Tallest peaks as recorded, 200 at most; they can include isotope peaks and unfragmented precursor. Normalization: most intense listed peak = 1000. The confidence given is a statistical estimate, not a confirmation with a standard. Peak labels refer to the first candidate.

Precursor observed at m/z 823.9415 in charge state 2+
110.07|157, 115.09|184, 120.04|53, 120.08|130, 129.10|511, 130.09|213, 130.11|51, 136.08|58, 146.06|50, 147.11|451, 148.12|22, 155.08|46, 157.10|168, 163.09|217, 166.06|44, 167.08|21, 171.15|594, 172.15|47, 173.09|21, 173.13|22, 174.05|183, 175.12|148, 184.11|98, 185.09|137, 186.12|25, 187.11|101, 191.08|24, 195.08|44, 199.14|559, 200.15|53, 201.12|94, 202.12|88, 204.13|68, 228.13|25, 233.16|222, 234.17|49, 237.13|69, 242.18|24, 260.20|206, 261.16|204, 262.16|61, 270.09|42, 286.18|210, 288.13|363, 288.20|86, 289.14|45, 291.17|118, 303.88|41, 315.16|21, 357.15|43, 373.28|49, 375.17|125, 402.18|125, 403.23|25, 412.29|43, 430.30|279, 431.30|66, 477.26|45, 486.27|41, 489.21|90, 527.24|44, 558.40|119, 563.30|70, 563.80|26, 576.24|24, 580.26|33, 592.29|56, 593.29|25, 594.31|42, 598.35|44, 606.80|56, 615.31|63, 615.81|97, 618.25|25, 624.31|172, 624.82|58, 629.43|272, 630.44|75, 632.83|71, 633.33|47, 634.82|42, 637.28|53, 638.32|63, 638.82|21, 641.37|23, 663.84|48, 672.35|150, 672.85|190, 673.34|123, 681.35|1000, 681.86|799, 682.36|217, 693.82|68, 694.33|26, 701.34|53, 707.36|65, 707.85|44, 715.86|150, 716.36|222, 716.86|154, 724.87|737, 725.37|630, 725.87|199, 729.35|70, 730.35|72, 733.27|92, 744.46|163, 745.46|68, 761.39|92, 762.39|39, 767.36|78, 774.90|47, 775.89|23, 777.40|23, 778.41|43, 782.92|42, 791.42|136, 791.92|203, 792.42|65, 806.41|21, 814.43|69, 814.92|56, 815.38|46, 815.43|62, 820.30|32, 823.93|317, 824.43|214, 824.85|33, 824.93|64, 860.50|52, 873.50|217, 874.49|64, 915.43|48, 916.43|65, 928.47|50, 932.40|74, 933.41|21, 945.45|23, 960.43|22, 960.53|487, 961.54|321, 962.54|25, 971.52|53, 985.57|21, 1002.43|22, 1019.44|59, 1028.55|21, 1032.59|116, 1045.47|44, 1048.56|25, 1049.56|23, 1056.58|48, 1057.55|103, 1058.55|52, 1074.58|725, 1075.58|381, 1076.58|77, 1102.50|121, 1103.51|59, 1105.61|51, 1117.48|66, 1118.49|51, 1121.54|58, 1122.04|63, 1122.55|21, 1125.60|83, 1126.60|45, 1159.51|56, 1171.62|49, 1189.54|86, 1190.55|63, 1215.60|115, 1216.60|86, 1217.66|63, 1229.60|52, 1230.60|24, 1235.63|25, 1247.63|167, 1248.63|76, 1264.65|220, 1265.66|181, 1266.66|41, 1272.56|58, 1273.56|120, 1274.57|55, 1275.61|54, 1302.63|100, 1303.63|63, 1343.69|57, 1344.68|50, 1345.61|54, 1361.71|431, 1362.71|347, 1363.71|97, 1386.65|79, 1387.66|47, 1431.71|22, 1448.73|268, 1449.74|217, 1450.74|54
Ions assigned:
681.35 y12(2+)
681.86 y12(2+) 13C
724.87 y13(2+)
1074.58 y10
725.37 y13(2+) 13C
171.15 a2
199.14 b2
129.10 y1-H2O
960.53 y9
147.11 y1
1361.71 y12
1075.58 y10 13C
288.13 int. PW(kyn)
1362.71 y12 13C
961.54 y9 13C
430.30 y4
629.43 y6
1448.73 y13
716.36 y13-NH3(2+)
1264.65 y11
682.36 y12(2+) 13C2
873.50 y8
1449.74 y13 13C
130.09 y1-NH3
286.18 b3
260.20 y2
725.87 y13(2+) 13C2
672.85 y12-NH3(2+)
1265.66 y11 13C
624.31 y11-NH3(2+)
157.10 int. SP-CO
1247.63 y11-NH3
744.46 y7
716.86 y13-NH3(2+) 13C
672.35 y12-H2O(2+)
715.86 y13-H2O(2+)
185.09 int. SP
375.17 int. SPW(kyn)
402.18 int. PW(kyn)N
673.34 y12-NH3(2+) 13C
558.40 y5
1057.55 y10-NH3
187.11 int. VS
1363.71 y12 13C2
733.27 int. PW(kyn)NSED
489.21 int. SPW(kyn)N
1076.58 y10 13C2
1248.63 y11-NH3 13C
630.44 y6 13C
632.83 y11(2+)
745.46 y7 13C
431.30 y4 13C
874.49 y8 13C
624.82 y11-NH3(2+) 13C
1343.69 y12-H2O
1450.74 y13 13C2
200.15 b2 13C
1058.55 y10-NH3 13C
130.11 y1-H2O 13C
373.28 y3
1056.58 y10-H2O
172.15 a2 13C
633.33 y11(2+) 13C
289.14 int. PW(kyn) 13C
357.15 int. SPW(kyn)-H2O
412.29 y4-H2O
1266.66 y11 13C2
962.54 y9 13C2
618.25 int. PW(kyn)NSE
186.12 int. KG
242.18 y2-H2O
148.12 y1 13C
1431.71 y13-NH3
167.08 int. SP-H2O
315.16 int. DAK
Best candidate: VVSPW(kyn)NSEDAKGLIK
Conf.: 90%
Also possible: n/a
Molecular formula: C73H119N19O24 | Mass error: +0.6 ppm | Share of listed intensity explained: 64% | Protein match: Pyruvate dehydrogenase E1 component subunit beta, mitochondrial (PDHB, P11177) | Protein positions: 174-188 | Neutral mass: 1645.868 Da | Stretches of unproven order: none

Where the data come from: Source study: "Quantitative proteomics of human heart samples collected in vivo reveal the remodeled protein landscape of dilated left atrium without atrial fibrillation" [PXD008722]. The sample was taken from Homo sapiens. Sample details: material: right atrium biopsy; clinical group: mitral valve regurgitation; fraction: 12. Digestion was done with trypsin. Precursors were fragmented using HCD; instrument: Q Exactive.